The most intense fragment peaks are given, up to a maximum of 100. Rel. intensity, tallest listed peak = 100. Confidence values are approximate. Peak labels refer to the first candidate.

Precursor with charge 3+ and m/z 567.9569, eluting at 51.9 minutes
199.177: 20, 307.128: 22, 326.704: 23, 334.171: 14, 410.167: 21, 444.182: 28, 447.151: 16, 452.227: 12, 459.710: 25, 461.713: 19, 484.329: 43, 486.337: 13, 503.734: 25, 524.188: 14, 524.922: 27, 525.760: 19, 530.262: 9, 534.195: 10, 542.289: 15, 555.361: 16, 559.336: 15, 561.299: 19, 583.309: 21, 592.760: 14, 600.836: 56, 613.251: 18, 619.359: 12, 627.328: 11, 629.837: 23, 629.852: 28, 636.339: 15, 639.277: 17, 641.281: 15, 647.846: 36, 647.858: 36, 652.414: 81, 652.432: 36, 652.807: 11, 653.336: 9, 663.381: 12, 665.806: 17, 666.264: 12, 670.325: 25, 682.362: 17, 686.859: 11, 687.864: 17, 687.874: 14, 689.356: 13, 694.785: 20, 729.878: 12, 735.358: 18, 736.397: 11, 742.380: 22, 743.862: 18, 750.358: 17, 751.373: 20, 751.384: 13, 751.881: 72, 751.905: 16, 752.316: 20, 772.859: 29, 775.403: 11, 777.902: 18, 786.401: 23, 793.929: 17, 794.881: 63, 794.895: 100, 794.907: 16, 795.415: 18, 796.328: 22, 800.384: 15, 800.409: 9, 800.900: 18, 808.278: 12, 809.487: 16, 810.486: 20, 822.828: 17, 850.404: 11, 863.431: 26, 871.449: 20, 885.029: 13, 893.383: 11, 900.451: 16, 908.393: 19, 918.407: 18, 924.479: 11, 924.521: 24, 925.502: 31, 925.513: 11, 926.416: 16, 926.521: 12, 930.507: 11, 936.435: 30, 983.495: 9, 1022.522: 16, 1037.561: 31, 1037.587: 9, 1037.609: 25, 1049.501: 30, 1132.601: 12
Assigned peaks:
y14++ 794.90
y10++ 600.84
y9+ 1037.61
y8+ 924.52
y13-H2O++ 742.38
y7+ 809.49
y5+ 559.34
y13++ 751.38
y12++ 686.86
b8+ 893.38
Proposed peptides:
- LSEDGYLDLHDLIAK, probable
Modifications: none; Theoretical neutral mass: 1700.8621 Da; Error: -7.8 ppm; Bonds covered: 8 of 14; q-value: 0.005; Protein match: Cysteine desulfurase (NEF87_000387, A0ABY6HKQ2); Residues the ladder does not order: D4-G5, L9-H10, D11-K15

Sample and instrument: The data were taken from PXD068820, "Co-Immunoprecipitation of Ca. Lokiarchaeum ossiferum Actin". The sample is from Candidatus Lokiarchaeum ossiferum. Sample details: material: formaldehyde-crosslinked cell lysate; treatment: IgG beads (control); extract: immunoprecipitation, on-bead digest. The enzyme used for digestion was trypsin. Acquisition instrument: timsTOF HT.